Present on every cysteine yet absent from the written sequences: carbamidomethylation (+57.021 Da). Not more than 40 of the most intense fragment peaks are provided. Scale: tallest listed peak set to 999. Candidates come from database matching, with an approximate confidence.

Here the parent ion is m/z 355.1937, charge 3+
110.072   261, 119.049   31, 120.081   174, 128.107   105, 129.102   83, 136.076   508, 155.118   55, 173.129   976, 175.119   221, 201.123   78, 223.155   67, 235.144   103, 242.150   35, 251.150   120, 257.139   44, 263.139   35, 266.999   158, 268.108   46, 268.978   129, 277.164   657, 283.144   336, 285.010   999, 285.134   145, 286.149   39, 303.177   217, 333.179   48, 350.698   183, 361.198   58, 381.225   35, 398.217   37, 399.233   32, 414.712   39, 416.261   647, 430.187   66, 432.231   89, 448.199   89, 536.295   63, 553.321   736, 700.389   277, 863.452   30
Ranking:
#1 TVYFHLQR (confident, 99%)
Formula: C50H74N14O12
Calculated mass: 1062.5611 Da
Matched intensity: 73%
Protein: Gamma-aminobutyric acid receptor subunit alpha-6 (GABRA6, Q16445)
Location: 231-238
Taxon: Homo sapiens
Ions assigned:
110.072   261 [H immonium], 119.049   31 [unknown], 120.081   174 [F immonium], 128.107   105 [unknown], 129.102   83 [unknown], 136.076   508 [Y immonium], 155.118   55 [unknown], 173.129   976 [a2], 175.119   221 [y1], 201.123   78 [b2], 223.155   67 [internal-HL-CO], 235.144   103 [internal-VY-CO], 242.150   35 [internal-LQ], 251.150   120 [internal-HL], 257.139   44 [internal-FH-CO], 263.139   35 [internal-VY], 266.999   158 [unknown], 268.108   46 [unknown], 268.978   129 [unknown], 277.164   657 [y4(2+)], 283.144   336 [unknown], 285.010   999 [unknown], 285.134   145 [internal-FH], 286.149   39 [y2-NH3], 303.177   217 [y2], 333.179   48 [unknown], 350.698   183 [y5(2+)], 361.198   58 [unknown], 381.225   35 [unknown], 398.217   37 [internal-FHL], 399.233   32 [y3-NH3], 414.712   39 [unknown], 416.261   647 [y3], 430.187   66 [unknown], 432.231   89 [y6(2+)], 448.199   89 [internal-YFH], 536.295   63 [y4-NH3], 553.321   736 [y4], 700.389   277 [y5], 863.452   30 [y6]

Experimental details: This one is from Homo sapiens. Fragmentation was carried out by HCD.